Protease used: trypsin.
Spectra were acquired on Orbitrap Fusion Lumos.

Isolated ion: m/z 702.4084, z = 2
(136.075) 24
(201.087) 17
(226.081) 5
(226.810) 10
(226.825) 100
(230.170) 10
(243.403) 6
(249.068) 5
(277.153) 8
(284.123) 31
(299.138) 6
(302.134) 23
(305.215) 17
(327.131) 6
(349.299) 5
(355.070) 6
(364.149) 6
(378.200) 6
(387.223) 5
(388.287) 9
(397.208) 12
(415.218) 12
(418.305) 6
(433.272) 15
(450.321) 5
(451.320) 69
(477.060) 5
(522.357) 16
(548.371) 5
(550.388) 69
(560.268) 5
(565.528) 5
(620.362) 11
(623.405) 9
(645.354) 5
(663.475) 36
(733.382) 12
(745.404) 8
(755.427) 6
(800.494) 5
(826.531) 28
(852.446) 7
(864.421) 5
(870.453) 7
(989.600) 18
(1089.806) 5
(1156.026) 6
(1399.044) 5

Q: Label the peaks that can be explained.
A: y1 = 451.320; y2 = 550.388; y3 = 663.475; b3-H2O = 284.123; y4 = 826.531; immonium Y = 136.075; b3 = 302.134; y5 = 989.600; intact tag = 305.215; b2 = 201.087; b4 = 415.218; b4-H2O = 397.208; int(LY) = 277.153; int(TLY) = 378.200; int(YY) = 327.131; int(YY-CO) = 299.138; b5-H2O = 560.268; a4 = 387.223

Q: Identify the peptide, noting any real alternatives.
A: AETLYYIVK(tmtpro)
Estimated probability: 0.99

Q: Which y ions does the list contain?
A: y1, y2, y3, y4 and y5.

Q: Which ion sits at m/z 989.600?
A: At m/z 989.600: y5, corresponding to the last 5 residues (YYIVK), charge 1+.